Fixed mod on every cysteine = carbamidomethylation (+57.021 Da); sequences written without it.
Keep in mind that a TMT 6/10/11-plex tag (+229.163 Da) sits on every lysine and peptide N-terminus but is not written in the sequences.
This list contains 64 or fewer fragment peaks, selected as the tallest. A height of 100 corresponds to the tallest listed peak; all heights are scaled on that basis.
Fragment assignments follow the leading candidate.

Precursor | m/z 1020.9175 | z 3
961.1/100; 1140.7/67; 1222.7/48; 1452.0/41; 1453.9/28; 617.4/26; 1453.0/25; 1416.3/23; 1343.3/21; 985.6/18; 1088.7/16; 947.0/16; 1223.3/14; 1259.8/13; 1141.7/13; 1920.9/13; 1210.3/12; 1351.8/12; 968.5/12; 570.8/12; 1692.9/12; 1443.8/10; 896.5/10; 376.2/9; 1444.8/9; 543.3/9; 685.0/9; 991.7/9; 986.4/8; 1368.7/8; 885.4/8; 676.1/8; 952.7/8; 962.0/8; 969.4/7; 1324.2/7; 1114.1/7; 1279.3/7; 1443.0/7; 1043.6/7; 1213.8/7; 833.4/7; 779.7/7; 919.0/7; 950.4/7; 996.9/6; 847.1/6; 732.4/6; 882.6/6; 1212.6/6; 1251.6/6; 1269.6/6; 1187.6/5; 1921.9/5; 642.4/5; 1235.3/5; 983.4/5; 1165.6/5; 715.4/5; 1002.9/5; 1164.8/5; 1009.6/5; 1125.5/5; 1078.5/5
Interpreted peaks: y(1) = 376.2 | y(3) = 617.4 | y(4) = 732.4 | y(5) = 833.4 | y(7) = 1043.6 | y(8) = 1140.7 | y(8)^2+ = 570.8 | y(17)^2+ = 1088.7 | y(19)^2+ = 1210.3 | y(20)^2+ = 1259.8 | y(21)^2+ = 1324.2 | b(3) = 543.3 | b(4) = 642.4 | b(6) = 885.4 | b(9) = 1212.6 | b(14)^2+ = 896.5 | b(15) = 1920.9 | b(15)^2+ = 961.1 | b(16)^2+ = 1009.6 | b(19)^2+ = 1165.6 | b(20)^2+ = 1222.7 | b(21)^2+ = 1279.3 | b(22)^2+ = 1343.3 | y(4)-NH3 = 715.4 | b(7)-H2O = 968.5 | b(20)-H2O^2+ = 1213.8 | b(10)^2+ or y(10)^2+ = 685.0 | y(10)-NH3 or b(10)-NH3 = 1351.8 | b(10) or y(10) = 1368.7 | y(13) or b(13) = 1692.9 | y(8) iso1 = 1141.7 | b(15) iso1 = 1921.9
Peptide: PSEVNETILRPLNVEPPLTDLQK (near certain)
Chemical formula: C131[13C]8H232N32[15N]2O42
Calculated monoisotopic mass: 3059.7272 Da
Bond coverage: 13 of 22
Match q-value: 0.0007
From protein: Cell division cycle 5-like protein (CDC5L, Q99459)
Location: 548-570
Protein's organism: Homo sapiens
Neutral mass: 3059.731 Da

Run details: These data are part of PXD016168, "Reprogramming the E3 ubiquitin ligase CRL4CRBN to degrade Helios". Taxonomy: Homo sapiens. Recorded for this sample: run type: fraction series; strain: Jurkat; material: cells; health: T-cell acute lymphoblastic leukemia cell line; time: 4 hours; tmt channels: vehicle (DMSO) x3, ALV1 1 µM, ALV2 1 µM; fraction: 5. Digested with trypsin. MS2 spectra: CID, acquired on Orbitrap Fusion Lumos. Fragments were measured at unit resolution, so match them within 0.5 m/z.